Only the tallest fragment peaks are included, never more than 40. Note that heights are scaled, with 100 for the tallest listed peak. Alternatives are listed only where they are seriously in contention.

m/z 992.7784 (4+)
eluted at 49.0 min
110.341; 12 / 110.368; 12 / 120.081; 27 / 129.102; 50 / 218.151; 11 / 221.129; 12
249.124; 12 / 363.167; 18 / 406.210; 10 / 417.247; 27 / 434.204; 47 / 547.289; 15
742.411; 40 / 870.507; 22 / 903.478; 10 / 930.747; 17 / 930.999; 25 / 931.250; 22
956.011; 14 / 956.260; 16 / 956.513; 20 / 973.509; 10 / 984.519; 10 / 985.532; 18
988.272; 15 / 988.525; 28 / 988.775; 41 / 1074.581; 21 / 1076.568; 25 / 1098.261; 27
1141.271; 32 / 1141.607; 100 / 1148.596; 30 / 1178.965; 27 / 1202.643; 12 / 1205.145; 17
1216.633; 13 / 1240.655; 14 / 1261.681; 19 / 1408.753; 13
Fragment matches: Imm-F (120.08), y1-H2O+ (129.10), y2+ (218.15), a2+ (221.13), b2+ (249.12), b3+ (363.17), a4+ (406.21), y4+ (417.25), b4+ (434.20), b5+ (547.29), y7+ (742.41), y8+ (870.51), y33++++ (930.75), y33++++ 13C (931.00), y33++++ 13C2 (931.25), y34++++ (956.01), y34++++ 13C (956.26), y34++++ 13C2 (956.51), b18++ (973.51), y9+ (985.53), prec-H2O++++ (988.27), prec-NH3++++ (988.53), prec-NH3++++ 13C (988.78), y28+++ (1074.58), y18++ (1076.57), y29+++ (1098.26), y30+++ (1141.27), y30+++ 13C (1141.61), y10+ (1148.60), y31+++ (1178.97), y32+++ (1202.64), y20++ (1205.15), b22++ (1216.63), y33+++ (1240.66), y11+ (1261.68), y12+ (1408.75)
Peptide call: FTNAIEAGKSLNEAIKEEIEMIKFIYDKPIDAQAK, probability 99%
Modified residues: none | Formula: C179H287N43O56S | Precursor mass error: +4.8 ppm | Intensity explained: 95% | Bonds covered: 19 of 34 | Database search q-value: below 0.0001 | Source protein: DUF2193 domain-containing protein (MMP0961, Q6LYM9) | Species: Methanococcus maripaludis

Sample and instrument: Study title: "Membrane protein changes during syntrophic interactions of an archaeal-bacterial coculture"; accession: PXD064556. Organisms in this study: Nitratidesulfovibrio vulgaris str. Hildenborough and Methanococcus maripaludis S2. Experimental condition: treatment: monoculture; material: whole cells; medium: CCMA medium, anaerobic, 37 °C; time: stationary phase. Enzyme: trypsin. The fragmentation method was HCD, and the measurements were made on Orbitrap Exploris 480.